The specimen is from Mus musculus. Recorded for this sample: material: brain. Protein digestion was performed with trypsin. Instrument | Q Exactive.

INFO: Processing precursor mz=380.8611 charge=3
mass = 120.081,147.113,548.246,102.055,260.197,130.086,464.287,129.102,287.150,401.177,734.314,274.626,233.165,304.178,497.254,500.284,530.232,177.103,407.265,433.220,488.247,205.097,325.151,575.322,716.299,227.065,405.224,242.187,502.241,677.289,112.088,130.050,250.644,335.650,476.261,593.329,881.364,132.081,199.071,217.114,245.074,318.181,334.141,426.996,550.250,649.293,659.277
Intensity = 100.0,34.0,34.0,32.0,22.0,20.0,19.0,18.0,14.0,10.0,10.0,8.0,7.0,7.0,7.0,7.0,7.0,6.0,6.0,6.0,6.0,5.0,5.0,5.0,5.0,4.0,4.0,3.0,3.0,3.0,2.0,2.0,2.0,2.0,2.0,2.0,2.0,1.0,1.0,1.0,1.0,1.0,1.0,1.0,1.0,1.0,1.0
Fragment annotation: imm. E at 102.055, imm. R-NH3 at 112.088, imm. F at 120.081, y1-H2O at 129.102, y1-NH3 at 130.086, y1 at 147.113, int(GF-CO) at 177.103, int(GF) at 205.097, b3²⁺ at 217.114, y2-H2O at 242.187, y2 at 260.197, b4²⁺ at 274.626, b2-NH3 at 287.150, b2 at 304.178, int(GFI) at 318.181, int(EGF) at 334.141, int(RED) at 401.177, a3 at 405.224, y3 at 407.265, b3 at 433.220, y4 at 464.287, y8-H2O²⁺ at 488.247, y8²⁺ at 497.254, b4-H2O at 530.232, b4 at 548.246, y5-H2O at 575.322, y5 at 593.329, a5 at 649.293, b5-H2O at 659.277, b5 at 677.289, b6-H2O at 716.299, b6 at 734.314
Call: FREDEGFIK
Certainty: 99%
Not ruled out: none
Neutral mass: 1139.561 Da